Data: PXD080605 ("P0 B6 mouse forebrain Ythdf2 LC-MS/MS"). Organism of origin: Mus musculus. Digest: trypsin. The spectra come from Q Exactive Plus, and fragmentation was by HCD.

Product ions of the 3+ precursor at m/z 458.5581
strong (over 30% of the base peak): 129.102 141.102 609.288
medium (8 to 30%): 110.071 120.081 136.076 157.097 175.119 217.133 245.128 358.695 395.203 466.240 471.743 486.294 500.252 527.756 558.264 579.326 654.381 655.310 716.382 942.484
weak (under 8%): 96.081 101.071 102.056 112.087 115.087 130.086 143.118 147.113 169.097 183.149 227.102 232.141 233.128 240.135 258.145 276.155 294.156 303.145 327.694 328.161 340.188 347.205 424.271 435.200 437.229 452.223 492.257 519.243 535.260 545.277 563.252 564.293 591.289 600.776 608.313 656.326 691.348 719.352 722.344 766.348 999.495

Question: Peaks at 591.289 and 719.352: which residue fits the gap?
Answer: Taking the difference yields 128.063, in agreement with glutamine (Q), residue mass 128.059.

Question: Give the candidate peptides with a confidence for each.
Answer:
1. GVYRDQPYGRY [0.99]

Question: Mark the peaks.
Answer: 395.203: y3+; 558.264: y4+; 655.310: y5+; 328.161: y5++; 527.756: y8++; 609.288: y9++; 157.097: b2+; 591.289: b5+; 719.352: b6+; 766.348: y6-NH3+; 519.243: y8-NH3++; 600.776: y9-NH3++; 129.102: a2+; 691.348: a6+; 435.200: internal YRD; 101.071: Q immonium; 112.087: R-NH3 immonium; 136.076: Y immonium

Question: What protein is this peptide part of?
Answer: KH domain-containing, RNA-binding, signal transduction-associated protein 3 (Khdrbs3, Q9R226), residues 336 to 346.